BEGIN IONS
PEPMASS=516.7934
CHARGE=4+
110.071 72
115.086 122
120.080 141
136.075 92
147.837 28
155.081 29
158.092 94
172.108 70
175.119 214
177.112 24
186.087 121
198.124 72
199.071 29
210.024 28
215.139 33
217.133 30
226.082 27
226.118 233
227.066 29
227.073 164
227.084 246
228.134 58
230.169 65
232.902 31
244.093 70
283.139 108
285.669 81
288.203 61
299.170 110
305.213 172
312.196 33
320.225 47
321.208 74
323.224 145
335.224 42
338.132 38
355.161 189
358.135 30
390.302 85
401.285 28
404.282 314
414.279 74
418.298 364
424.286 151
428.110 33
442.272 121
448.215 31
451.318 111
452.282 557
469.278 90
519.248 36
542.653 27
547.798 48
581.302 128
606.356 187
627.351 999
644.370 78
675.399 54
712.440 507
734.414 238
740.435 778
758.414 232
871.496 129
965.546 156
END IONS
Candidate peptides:
1) [+304.2071]-HQGLPQEVLNENLLR (near certain)
PTMs: a TMTpro tag on the N-terminus; Calculated mass: 2063.1448 Da; Mass error: -0.2 ppm; Explained intensity: 47%; Bond coverage: 12 of 14; Observed mass: 2063.144 Da
Labelled peaks: H immonium = 110.071 | y1-NH3 = 158.092 | y1 = 175.119 | b2²⁺ = 285.669 | y2 = 288.203 | int QGL = 299.170 | tag ion = 305.213 | int PQE = 355.161 | int NEN = 358.135 | y3 = 401.285 | a1 = 414.279 | b1 = 442.272 | b7²⁺ = 547.798 | b3 = 627.351 | y5 = 644.370 | a4 = 712.440 | b4 = 740.435 | y6 = 758.414 | y7 = 871.496 | b6 = 965.546

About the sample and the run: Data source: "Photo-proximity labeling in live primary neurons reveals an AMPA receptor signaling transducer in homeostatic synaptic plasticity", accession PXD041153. Sample: Rattus norvegicus. Experimental condition: material: primary neurons. The sample was digested using trypsin. Analysis was carried out on Orbitrap Exploris 480. These are deconvoluted peaks, so an ion of higher charge, the precursor included, can appear at its 1+ m/z.